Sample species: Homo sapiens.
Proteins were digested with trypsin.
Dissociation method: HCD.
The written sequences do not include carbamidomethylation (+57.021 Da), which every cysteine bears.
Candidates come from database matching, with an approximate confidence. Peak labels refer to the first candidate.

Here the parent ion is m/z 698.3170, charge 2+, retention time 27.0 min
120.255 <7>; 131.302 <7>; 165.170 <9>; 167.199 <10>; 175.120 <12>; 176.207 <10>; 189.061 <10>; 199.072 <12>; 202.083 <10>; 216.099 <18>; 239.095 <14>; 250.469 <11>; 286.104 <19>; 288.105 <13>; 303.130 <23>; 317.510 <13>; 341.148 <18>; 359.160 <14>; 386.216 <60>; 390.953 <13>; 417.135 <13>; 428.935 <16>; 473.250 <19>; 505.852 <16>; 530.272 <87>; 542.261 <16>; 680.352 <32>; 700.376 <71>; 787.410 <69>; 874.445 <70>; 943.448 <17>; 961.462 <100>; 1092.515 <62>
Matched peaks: 175.120 -> y1; 199.072 -> b2-NH3; 202.083 -> internal-NS; 216.099 -> b2; 286.104 -> b3-NH3; 303.130 -> b3; 386.216 -> y3; 473.250 -> y4; 530.272 -> y5; 700.376 -> y7; 787.410 -> y8; 874.445 -> y9; 1092.515 -> y11
Putative peptide: TNSMSSSGLGSPNR via the M+1 peak, 65%; else TN(deam)SMSSSGLGSPNR, 25%
Protein: CCR4-NOT transcription complex subunit 2 (CNOT2, Q9NZN8)